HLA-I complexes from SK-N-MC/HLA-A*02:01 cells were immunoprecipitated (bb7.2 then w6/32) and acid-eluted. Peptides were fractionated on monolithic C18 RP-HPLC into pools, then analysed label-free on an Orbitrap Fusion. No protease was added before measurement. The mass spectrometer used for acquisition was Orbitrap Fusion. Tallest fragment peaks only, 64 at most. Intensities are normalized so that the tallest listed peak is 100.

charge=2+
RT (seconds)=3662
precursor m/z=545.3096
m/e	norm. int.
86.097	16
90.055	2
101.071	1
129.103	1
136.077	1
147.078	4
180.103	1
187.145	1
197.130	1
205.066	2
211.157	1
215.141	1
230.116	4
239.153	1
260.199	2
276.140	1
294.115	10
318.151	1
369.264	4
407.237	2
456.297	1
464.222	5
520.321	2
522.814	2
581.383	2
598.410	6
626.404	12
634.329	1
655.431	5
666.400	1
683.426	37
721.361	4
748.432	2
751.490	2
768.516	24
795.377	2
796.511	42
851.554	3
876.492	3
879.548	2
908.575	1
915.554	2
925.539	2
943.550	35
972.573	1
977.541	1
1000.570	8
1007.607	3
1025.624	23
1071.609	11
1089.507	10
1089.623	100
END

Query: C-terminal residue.
Residue: alanine (A).

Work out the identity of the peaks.
mz,ion
86.097,Imm-L/I
90.055,y1
147.078,y2
205.066,M(+15.99)G internal
230.116,y3-CH4SO
239.153,b2-NH3
294.115,y3
318.151,GLM(+15.99) internal
369.264,b3
456.297,b4
464.222,y5
598.410,a6
626.404,b6
634.329,y7
655.431,a7
666.400,b7-NH3
683.426,b7
721.361,y8
768.516,a8
796.511,b8
879.548,b9-CH4SO
915.554,a9
925.539,b9-H2O
943.550,b9
972.573,a10
1000.570,b10
1089.623,parent

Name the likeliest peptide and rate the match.
#1 RVLSGLGLM(+15.99)GA [firm, 99%]
Probable second peptide in the scan: LTQDIIM(+15.99)KI, charge 2, m/z 545.81; its peaks: b2 215.141, y2 260.199, y3 407.237, y4 520.321, y6 748.432, y7 876.492, y8 977.541